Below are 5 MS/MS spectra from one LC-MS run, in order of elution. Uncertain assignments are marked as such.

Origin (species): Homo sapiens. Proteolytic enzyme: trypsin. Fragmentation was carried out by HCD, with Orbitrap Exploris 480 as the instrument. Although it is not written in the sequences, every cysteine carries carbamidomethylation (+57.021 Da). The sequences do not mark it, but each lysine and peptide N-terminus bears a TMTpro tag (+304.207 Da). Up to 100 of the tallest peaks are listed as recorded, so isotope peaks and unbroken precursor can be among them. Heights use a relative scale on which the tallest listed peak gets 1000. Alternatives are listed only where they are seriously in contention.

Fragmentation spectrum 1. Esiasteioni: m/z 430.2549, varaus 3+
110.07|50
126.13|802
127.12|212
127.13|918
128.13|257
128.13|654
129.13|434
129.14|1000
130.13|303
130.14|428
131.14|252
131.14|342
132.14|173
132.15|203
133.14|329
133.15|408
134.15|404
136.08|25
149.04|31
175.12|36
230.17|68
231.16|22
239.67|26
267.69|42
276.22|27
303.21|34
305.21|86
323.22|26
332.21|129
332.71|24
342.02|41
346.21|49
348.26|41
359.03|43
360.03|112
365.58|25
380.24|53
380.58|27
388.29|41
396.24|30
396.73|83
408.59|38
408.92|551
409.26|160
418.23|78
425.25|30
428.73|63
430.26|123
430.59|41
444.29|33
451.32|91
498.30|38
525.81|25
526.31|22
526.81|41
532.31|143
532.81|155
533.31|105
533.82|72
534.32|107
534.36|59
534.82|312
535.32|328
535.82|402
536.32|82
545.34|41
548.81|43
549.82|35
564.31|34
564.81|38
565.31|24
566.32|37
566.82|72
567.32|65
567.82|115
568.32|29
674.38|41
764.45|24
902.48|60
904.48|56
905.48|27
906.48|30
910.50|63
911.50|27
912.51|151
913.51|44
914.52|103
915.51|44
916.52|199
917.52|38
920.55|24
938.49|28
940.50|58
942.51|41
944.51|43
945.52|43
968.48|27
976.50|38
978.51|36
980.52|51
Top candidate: no reliable match
Precursor neutral mass: 1287.743 Da

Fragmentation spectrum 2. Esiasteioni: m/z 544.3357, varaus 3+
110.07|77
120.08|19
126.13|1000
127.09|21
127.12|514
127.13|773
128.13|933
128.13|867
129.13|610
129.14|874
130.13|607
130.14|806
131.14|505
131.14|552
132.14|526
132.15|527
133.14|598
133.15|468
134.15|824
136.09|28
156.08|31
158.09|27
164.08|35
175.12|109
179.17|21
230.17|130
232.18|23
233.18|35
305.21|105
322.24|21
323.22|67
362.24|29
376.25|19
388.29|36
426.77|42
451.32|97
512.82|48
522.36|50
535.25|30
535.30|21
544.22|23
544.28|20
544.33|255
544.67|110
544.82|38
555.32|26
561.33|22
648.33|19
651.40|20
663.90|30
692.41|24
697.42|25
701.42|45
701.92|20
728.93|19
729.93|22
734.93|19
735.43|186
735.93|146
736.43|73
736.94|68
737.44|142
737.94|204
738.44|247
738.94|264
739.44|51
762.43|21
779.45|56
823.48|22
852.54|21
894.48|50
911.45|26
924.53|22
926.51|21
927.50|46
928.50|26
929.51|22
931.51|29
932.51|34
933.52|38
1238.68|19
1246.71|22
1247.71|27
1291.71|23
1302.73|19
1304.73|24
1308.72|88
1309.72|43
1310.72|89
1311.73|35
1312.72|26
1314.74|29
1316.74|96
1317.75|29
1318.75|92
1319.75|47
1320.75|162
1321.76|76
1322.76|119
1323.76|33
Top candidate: not identified
Precursor neutral mass: 1629.985 Da

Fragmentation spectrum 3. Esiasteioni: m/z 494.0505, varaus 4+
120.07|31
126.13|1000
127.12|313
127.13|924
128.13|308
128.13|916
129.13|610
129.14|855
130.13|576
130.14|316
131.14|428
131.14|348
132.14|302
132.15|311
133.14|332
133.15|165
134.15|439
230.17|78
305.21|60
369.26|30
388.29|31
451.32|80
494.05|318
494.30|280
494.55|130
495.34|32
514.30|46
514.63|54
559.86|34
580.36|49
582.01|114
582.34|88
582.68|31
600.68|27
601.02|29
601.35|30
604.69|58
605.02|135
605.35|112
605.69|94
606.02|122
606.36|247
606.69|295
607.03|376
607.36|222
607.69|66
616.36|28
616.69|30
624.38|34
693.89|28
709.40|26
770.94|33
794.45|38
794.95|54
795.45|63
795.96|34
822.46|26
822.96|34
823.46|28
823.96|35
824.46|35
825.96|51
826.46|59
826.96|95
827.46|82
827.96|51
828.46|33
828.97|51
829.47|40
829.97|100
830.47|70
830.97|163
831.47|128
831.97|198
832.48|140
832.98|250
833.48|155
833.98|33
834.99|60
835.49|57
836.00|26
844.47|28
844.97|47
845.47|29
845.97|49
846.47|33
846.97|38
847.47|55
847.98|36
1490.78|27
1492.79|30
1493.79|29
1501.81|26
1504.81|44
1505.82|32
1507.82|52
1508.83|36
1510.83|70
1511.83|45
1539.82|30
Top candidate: KLREEEEK - strong
Chemical formula: C68[13C]21H152N16[15N]6O26
Theoretical neutral mass: 1972.1775 Da
Precursor mass error: -2.3 ppm
Precursor neutral mass: 1972.173 Da
Matched peaks:
126.13 reporter
127.12 reporter
127.13 reporter
128.13 reporter
128.13 reporter
129.13 reporter
129.14 reporter
130.13 reporter
130.14 reporter
131.14 reporter
131.14 reporter
132.14 reporter
132.15 reporter
133.14 reporter
133.15 reporter
134.15 reporter
305.21 cleaved tag
369.26 b1²⁺
451.32 y1
494.05 precursor⁴⁺
494.30 precursor⁴⁺+i
494.55 precursor⁴⁺+2i
559.86 b4-NH3²⁺
580.36 y2
624.38 b5-NH3²⁺
709.40 y3

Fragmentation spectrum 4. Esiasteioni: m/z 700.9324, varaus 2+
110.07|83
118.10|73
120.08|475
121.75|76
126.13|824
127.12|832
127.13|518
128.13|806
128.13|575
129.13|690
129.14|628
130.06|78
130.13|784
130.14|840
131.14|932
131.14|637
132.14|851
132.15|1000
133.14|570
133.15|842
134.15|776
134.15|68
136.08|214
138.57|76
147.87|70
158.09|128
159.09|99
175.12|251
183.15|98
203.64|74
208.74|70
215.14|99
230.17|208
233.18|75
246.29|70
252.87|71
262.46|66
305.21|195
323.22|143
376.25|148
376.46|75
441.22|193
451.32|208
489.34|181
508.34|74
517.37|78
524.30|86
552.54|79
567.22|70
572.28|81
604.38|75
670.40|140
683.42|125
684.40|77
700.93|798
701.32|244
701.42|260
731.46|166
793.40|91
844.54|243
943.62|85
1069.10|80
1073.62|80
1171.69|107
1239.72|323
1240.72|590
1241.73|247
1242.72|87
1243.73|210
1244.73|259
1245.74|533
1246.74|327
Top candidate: ALLELVPWR - strong
Chemical formula: C61[13C]7H110N14[15N]2O15
Theoretical neutral mass: 1399.8512 Da
Precursor mass error: -0.7 ppm
Precursor neutral mass: 1399.850 Da
Matched peaks:
126.13 reporter
127.12 reporter
127.13 reporter
128.13 reporter
128.13 reporter
129.13 reporter
129.14 reporter
130.13 reporter
130.14 reporter
131.14 reporter
131.14 reporter
132.14 reporter
132.15 reporter
133.14 reporter
133.15 reporter
134.15 reporter
134.15 reporter
158.09 y1-NH3
159.09 imm W
175.12 y1
305.21 cleaved tag
376.25 b1
441.22 y3-NH3
489.34 b2
670.40 y5
700.93 precursor²⁺
731.46 b4
844.54 b5
943.62 b6

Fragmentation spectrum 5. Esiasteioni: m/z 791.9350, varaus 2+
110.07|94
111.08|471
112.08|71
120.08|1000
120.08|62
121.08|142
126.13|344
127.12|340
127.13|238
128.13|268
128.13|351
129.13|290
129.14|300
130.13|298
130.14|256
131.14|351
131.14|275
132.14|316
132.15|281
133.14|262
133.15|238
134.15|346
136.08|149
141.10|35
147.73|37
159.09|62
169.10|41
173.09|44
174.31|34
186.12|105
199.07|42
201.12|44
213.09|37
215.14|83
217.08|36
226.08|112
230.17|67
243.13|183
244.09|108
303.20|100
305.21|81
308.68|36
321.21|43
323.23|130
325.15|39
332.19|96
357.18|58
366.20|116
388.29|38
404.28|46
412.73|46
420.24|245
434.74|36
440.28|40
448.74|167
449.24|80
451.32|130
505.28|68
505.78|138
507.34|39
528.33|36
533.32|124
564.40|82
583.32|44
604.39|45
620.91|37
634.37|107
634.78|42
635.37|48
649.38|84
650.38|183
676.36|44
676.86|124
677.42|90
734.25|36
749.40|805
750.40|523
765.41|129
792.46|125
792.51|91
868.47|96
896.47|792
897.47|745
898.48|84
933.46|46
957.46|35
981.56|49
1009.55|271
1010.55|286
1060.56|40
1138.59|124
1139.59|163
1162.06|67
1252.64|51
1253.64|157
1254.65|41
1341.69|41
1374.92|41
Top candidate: no confident match
Precursor neutral mass: 1581.855 Da